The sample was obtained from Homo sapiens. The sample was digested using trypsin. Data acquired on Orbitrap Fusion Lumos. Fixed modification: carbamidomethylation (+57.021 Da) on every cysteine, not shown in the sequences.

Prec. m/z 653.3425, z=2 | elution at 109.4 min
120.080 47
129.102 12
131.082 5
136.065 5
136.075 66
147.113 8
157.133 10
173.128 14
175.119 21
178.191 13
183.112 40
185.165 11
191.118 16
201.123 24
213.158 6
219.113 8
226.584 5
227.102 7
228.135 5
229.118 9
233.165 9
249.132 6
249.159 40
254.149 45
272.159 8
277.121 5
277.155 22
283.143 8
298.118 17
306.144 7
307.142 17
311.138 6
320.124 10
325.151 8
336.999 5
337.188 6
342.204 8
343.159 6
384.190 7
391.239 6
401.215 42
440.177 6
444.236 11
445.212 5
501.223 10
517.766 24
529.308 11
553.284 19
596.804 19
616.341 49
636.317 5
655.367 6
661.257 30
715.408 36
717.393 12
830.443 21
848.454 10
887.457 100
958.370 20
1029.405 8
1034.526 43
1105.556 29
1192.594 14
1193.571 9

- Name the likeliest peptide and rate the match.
  LSAFGDVSKPER 0.99

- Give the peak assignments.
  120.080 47 immonium F
129.102 12 unassigned
131.082 5 unassigned
136.065 5 unassigned
136.075 66 unassigned
147.113 8 unassigned
157.133 10 unassigned
173.128 14 a2
175.119 21 y1
178.191 13 unassigned
183.112 40 b2-H2O
185.165 11 unassigned
191.118 16 internal AF-CO
201.123 24 b2
213.158 6 unassigned
219.113 8 internal AF
226.584 5 unassigned
227.102 7 internal PE
228.135 5 unassigned
229.118 9 unassigned
233.165 9 unassigned
249.132 6 unassigned
249.159 40 unassigned
254.149 45 b3-H2O
272.159 8 b3
277.121 5 unassigned
277.155 22 unassigned
283.143 8 unassigned
298.118 17 unassigned
306.144 7 internal SAF
307.142 17 unassigned
311.138 6 unassigned
320.124 10 internal FGD
325.151 8 unassigned
336.999 5 unassigned
337.188 6 unassigned
342.204 8 unassigned
343.159 6 unassigned
384.190 7 y3-NH3
391.239 6 unassigned
401.215 42 y3
440.177 6 unassigned
444.236 11 y8++
445.212 5 unassigned
501.223 10 unassigned
517.766 24 y9++
529.308 11 y4
553.284 19 y10++
596.804 19 y11++
616.341 49 y5
636.317 5 unassigned
655.367 6 unassigned
661.257 30 unassigned
715.408 36 y6
717.393 12 unassigned
830.443 21 y7
848.454 10 unassigned
887.457 100 y8
958.370 20 unassigned
1029.405 8 unassigned
1034.526 43 y9
1105.556 29 y10
1192.594 14 y11
1193.571 9 unassigned

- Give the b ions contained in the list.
  b2 and b3.